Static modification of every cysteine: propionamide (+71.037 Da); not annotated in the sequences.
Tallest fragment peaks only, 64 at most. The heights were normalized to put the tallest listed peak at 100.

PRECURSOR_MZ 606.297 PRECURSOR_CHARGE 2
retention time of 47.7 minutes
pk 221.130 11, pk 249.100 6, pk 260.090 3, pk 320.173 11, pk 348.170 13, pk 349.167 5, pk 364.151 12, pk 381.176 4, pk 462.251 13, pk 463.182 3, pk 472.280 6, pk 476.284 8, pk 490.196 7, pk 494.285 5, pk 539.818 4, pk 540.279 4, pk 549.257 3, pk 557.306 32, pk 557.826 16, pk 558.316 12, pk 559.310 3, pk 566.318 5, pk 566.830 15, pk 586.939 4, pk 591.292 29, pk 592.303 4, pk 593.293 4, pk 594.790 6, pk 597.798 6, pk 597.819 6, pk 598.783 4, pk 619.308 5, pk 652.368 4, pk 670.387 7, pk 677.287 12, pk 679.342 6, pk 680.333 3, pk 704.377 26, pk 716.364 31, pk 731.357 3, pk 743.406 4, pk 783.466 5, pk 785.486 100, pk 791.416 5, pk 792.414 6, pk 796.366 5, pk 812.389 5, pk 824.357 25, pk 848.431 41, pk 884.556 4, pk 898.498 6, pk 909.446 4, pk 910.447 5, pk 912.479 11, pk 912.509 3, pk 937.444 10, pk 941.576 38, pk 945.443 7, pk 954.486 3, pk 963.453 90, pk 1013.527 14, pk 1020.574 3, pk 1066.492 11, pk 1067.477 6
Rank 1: TFN[+0.9840]GSIELCR, near certain
PTMs: deamidation on N3
Molecular formula: C51H82N14O18S
Monoisotopic mass: 1210.5652 Da
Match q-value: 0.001
Organism: Homo sapiens
Precursor neutral mass: 1210.579 Da
Stretches of unproven order: T1-F2, C9-R10
Ions assigned: [(221.130, "a2"), (260.090, "int N[+0.9840]GS"), (349.167, "y2"), (364.151, "b3"), (462.251, "y3"), (490.196, "b5-H2O"), (591.292, "y4"), (704.377, "y5"), (791.416, "y6"), (848.431, "y7"), (945.443, "y8-H2O"), (963.453, "y8")]

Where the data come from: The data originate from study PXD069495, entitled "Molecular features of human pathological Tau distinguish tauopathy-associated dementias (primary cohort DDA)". The sample originates from Homo sapiens. Conditions of this sample: material: cerebral cortex; clinical group: chronic traumatic encephalopathy; extract: sarkosyl-insoluble fraction. Enzyme used for proteolysis: trypsin. Instrument of acquisition: timsTOF Pro.